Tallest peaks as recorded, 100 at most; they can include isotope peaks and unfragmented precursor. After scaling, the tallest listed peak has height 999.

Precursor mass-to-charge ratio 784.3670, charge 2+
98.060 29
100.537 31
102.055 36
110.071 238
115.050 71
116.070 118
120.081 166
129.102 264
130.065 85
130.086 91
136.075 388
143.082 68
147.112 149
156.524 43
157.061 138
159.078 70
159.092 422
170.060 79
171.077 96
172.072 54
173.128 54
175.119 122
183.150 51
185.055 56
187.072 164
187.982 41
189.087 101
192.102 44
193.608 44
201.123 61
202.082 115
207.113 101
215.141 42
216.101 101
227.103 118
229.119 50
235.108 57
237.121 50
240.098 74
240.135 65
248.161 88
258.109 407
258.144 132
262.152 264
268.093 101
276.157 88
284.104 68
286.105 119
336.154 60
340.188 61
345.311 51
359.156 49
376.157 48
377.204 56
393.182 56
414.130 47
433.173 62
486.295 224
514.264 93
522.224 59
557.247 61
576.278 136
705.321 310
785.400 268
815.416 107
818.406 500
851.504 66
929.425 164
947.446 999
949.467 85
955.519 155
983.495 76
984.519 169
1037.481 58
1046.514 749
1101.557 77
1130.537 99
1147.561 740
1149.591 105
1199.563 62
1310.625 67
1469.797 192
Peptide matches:
1) ADAYTVELENAESR (99%)
Mods: none; Chemical formula: C65H102N18O27; Monoisotopic mass: 1566.7162 Da; Mass error: +2.1 ppm; Cleavages seen: 10 of 13; Measured neutral mass: 1566.719 Da; Order taken from the database: A1-D2, N10-E12
Ions assigned: 947.446 y8, 1046.514 y9, 1147.561 y10, 818.406 y7, 258.109 b3, 136.075 imm. Y, 705.321 y6, 262.152 y2, 187.072 b2, 576.278 y5, 175.119 y1, 207.113 AY-CO internal, 1130.537 y10-NH3, 240.098 b3-H2O, 159.078 a2, 1310.625 y11, 201.123 TV internal, 336.154 AYT internal, 522.224 b5, 235.108 AY internal, 173.128 TV-CO internal, 229.119 VE internal, 102.055 imm. E

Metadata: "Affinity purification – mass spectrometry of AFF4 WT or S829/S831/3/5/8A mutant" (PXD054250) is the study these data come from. The sample derives from Homo sapiens. Sample conditions: strain: HEK293T; material: cells; treatment: insulin; dose: 100 nM; time: 30 min; extract: anti-FLAG immunoprecipitation. Protease used: trypsin. Recorded on Orbitrap Fusion Lumos. Note that fragments of known charge are reported as if singly charged.